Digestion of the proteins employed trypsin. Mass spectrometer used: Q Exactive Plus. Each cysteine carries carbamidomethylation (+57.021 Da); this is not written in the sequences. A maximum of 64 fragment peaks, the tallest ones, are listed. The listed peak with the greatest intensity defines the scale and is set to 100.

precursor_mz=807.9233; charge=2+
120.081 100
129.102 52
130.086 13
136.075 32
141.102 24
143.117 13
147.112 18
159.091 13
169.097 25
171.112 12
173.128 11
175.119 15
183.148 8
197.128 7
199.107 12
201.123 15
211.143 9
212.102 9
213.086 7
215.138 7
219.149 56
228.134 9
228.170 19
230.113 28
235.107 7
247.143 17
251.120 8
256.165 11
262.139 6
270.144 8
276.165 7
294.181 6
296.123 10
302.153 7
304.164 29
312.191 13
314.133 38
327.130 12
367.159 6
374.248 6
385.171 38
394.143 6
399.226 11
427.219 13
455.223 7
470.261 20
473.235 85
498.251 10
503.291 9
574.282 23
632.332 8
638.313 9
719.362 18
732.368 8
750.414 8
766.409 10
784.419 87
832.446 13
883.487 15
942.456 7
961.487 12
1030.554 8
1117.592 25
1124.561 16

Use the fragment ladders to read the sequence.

The precursor at m/z 807.9233, charge 2+, has a neutral mass of 1613.832 Da.

Reading the y ions from the C-terminus, with water plus a proton (19.018) as the start:
y1 147.112: +128.094 = K
y2 262.139: +115.027 = D
y4 473.235: +211.096 = a gap (could be N + P, in either order)
y5 574.282: +101.047 = T
y7 784.419: +210.137 = a gap (could be L/I + P, in either order)
y8 883.487: +99.068 = V
y9 1030.554: +147.067 = F
y10 1117.592: +87.038 = S
Taking the last y ion from MH+ leaves 497.25 = an unresolved gap

The b-ion series, read from the N-terminus, with a start of 1.007 (one proton):
b2 169.097: +168.090 = a gap (could be A + P, in either order)
b3 270.144: +101.047 = T
b4 385.171: +115.027 = D
b5 498.251: +113.080 = L/I

From these steps alone: {168.090}TDLSFV{210.137}T{211.096}DK. L stands for leucine or isoleucine, which have the same mass.

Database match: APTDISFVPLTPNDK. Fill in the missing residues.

168.090: AP, 168.090 by calculation
210.137: PL, 210.137 by calculation
211.096: PN, 211.096 by calculation
Its calculated mass is 1613.830 Da, and the precursor gives 1613.832.

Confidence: 0.99
Peak annotations: 147.112 (y1+); 262.139 (y2+); 473.235 (y4+); 574.282 (y5+); 784.419 (y7+); 883.487 (y8+); 1030.554 (y9+); 1117.592 (y10+); 169.097 (b2+); 270.144 (b3+); 385.171 (b4+); 498.251 (b5+); 129.102 (y1-H2O+); 130.086 (y1-NH3+); 455.223 (y4-H2O+); 766.409 (y7-H2O+); 367.159 (b4-H2O+); 141.102 (a2+); 470.261 (a5+); 171.112 (internal PT-CO); 173.128 (internal IS-CO); 183.148 (internal PL-CO); 197.128 (internal VP); 199.107 (internal PT); 201.123 (internal IS); 211.143 (internal PL); 212.102 (internal PN); 215.138 (internal LT); 235.107 (internal SF); 294.181 (internal PLT-H2O); 296.123 (internal PTD-H2O); 312.191 (internal PLT); 314.133 (internal PTD); 327.130 (internal PND); 427.219 (internal PTDI); 638.313 (internal PLTPND); 120.081 (Imm-F)
Likely interfering peptide: FVGLMFDEDNQYELSEERAK [z=3] - 247.143 (b2+); 304.164 (b3+); 374.248 (y3+); 503.291 (y4+); 632.332 (y5+); 719.362 (y6+); 832.446 (y7+); 961.487 (y8+); 1124.561 (y9+)